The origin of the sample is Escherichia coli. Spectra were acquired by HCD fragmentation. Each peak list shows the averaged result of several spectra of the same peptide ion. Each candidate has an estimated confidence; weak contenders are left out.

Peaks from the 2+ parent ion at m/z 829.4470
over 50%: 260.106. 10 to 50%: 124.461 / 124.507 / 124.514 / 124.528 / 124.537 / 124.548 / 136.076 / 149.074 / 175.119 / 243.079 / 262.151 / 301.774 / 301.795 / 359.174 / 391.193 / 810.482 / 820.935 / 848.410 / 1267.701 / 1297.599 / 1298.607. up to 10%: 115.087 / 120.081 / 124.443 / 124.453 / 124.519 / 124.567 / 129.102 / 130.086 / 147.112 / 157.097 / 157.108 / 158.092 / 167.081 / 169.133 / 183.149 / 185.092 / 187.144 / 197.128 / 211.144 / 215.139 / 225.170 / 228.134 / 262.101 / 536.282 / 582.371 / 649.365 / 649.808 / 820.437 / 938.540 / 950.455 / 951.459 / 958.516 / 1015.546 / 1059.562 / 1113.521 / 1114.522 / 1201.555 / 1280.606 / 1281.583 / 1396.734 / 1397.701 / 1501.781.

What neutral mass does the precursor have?
Taking the proton mass 1.00728 off the m/z and then multiplying by 2 gives 1656.879 Da.

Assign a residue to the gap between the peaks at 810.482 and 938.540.
The spacing comes out at 128.058. That corresponds to glutamine (Q), residue mass 128.059.

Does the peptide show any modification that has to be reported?
No modification to report.

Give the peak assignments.
157.108 (y1-18); 158.092 (y1-17); 175.119 (y1); 262.151 (y2); 391.193 (y3); 582.371 (b5); 810.482 (b7); 820.437 (p-18^2); 820.935 (p-17^2); 848.410 (y7); 938.540 (b8); 1267.701 (b11); 1396.734 (b12); 1501.781 (y13)

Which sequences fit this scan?
RIQAILDQLTDESR
Probability: 99%
Other possibilities: nothing close

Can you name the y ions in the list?
y1, y2, y3, y7 and y13.

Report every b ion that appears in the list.
b5, b7, b8, b11 and b12.

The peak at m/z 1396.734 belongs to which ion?
The signal at m/z 1396.734 corresponds to b12, namely the first 12 residues (RIQAILDQLTDE), charge 1+.